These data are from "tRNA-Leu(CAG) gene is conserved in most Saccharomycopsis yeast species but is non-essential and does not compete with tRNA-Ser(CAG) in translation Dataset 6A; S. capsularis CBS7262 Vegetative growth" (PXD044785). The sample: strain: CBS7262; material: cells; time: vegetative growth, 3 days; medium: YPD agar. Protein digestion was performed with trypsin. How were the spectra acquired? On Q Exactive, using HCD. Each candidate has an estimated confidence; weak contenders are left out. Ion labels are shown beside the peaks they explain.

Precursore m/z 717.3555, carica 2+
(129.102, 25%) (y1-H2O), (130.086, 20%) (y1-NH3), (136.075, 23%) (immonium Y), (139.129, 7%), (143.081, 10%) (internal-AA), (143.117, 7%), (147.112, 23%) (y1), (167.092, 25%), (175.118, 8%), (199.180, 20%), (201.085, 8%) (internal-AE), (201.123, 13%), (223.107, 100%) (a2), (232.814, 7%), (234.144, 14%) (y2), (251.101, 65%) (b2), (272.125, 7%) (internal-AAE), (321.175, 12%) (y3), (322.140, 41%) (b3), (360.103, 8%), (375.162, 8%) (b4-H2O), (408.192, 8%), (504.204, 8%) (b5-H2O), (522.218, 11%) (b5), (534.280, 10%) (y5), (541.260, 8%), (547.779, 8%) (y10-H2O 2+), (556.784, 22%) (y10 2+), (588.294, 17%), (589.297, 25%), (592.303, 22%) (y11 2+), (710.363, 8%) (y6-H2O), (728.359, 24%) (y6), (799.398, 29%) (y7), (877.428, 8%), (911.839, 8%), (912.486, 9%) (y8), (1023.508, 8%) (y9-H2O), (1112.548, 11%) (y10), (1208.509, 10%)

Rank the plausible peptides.
- SYAAEIAH[+57.0215]NVSSK (90%)

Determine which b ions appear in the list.
b2, b3 and b5.

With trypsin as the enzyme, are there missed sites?
No site was missed.

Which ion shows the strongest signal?
The ion at m/z 223.107 is a2, corresponding to the first 2 residues (SY), charge 1+, minus CO.

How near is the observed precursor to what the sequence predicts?
Referenced to the computed m/z of 717.3546, the error is +1.2 ppm.